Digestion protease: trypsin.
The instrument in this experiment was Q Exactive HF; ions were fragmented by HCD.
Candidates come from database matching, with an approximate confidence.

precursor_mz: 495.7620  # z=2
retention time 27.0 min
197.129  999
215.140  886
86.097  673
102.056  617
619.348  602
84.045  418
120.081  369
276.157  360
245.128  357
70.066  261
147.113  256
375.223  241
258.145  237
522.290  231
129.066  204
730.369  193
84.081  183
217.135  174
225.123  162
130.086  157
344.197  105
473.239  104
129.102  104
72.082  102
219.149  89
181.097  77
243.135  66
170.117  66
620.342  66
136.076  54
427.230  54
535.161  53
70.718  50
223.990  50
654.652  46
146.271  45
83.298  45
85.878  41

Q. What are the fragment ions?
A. 147.113 y1+ | 276.157 y2+ | 375.223 y3+ | 522.290 y4+ | 619.348 y5+ | 243.135 b2+ | 129.102 y1-H2O+ | 130.086 y1-NH3+ | 258.145 y2-H2O+ | 730.369 y6-H2O+ | 225.123 b2-H2O+ | 102.056 a1+ | 215.140 a2+ | 217.135 internal-PF-CO | 245.128 internal-PF | 344.197 internal-PFV | 473.239 internal-EPFV | 70.066 imm(P) | 72.082 imm(V) | 84.045 imm(E-H2O) | 84.081 imm(K-NH3) | 86.097 imm(L/I) | 120.081 imm(F)

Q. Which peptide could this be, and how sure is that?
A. EIEPFVEK, almost certain